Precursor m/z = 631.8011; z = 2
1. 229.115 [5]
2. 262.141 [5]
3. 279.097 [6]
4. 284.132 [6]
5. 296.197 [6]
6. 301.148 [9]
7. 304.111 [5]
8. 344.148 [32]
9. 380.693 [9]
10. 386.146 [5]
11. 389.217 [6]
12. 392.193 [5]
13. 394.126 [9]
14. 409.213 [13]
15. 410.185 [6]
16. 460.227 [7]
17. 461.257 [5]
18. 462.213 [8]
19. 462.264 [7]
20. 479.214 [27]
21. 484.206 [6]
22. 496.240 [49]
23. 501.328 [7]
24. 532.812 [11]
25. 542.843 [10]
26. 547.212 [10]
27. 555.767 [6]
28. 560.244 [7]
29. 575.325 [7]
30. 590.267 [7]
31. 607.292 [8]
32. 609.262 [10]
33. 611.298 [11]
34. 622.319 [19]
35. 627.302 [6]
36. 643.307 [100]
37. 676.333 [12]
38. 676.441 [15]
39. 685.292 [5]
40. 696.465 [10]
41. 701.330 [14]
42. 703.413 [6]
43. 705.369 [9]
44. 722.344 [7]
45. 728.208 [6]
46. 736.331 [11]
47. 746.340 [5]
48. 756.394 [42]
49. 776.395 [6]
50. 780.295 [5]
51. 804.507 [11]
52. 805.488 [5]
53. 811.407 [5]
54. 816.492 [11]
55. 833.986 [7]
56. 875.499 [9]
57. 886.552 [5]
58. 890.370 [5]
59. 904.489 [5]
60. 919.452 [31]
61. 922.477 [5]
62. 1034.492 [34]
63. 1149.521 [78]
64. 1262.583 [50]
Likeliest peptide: LN[+0.9840]DYIFSFDK [near certain]
Modifications: deamidation on N2
Chemical formula: C60H83N11O19
Calculated mass: 1261.5867 Da
Intensity explained: 50%
Bond coverage: 8 of 9
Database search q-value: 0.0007
From protein: Arginine--tRNA ligase, cytoplasmic (RARS1, P54136)
Neutral mass: 1261.588 Da
Order not shown by the fragments: D9-K10
Ion assignments: b2+ (229.115), y2+ (262.141), int(DY) (279.097), b3+ (344.148), int(N[+0.9840]DY) (394.126), y3+ (409.213), y7++ (460.227), y4-NH3+ (479.214), y4+ (496.240), y5+ (643.307), y6+ (756.394), y7+ (919.452), y8+ (1034.492), y9+ (1149.521)

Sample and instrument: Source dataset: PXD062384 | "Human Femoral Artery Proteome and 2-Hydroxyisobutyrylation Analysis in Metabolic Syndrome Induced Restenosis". Organism(s): Homo sapiens. The proteins had been digested by trypsin. Mass spectrometer used: timsTOF Pro. Processing: isotope clusters collapsed and converted to charge 1; other peaks left as measured.